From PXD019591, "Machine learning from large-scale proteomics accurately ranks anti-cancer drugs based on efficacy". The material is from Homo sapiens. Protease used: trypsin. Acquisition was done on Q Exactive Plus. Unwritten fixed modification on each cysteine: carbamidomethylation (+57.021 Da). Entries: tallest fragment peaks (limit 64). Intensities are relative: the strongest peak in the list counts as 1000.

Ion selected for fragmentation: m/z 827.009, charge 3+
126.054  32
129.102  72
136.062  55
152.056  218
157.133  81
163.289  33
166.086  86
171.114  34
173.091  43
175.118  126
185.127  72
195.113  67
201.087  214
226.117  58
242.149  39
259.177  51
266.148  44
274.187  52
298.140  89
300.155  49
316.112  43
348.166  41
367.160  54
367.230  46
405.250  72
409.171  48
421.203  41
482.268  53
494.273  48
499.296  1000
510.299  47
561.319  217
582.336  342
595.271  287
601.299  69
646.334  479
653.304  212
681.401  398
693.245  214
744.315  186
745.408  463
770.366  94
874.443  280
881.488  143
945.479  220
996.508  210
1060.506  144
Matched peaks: y1 175.118; y2 274.187; y4 499.296; y5 646.334; y7 874.443; y8 945.479; y9 1060.506; b2 185.127; b3 242.149; y4-NH3 482.268; y5-CH4SO 582.336; y6-CH4SO 681.401; y9-CH4SO 996.508; b7-H3PO4 744.315; a2 157.133; internal LG 171.114; internal AE-CO 173.091; internal AE 201.087; internal PQ 226.117; internal PAE 298.140; internal LDA 300.155; internal DAE 316.112; internal PAES(ph)LD 693.245
Likeliest peptide: ALGCCS(ph)LPAES(ph)LDAEVM(ox)PQVR
Assignment confidence: near certain
Mods: phosphorylation on S6, phosphorylation on S11 and oxidation on M17
Elemental formula: C95H161N27O40P2S3
Monoisotopic mass: 2478.0032 Da
Neutral mass: 2478.005 Da
Residues whose order the peaks leave open: A1-L2, C4-L12, E15-V16, P18-Q19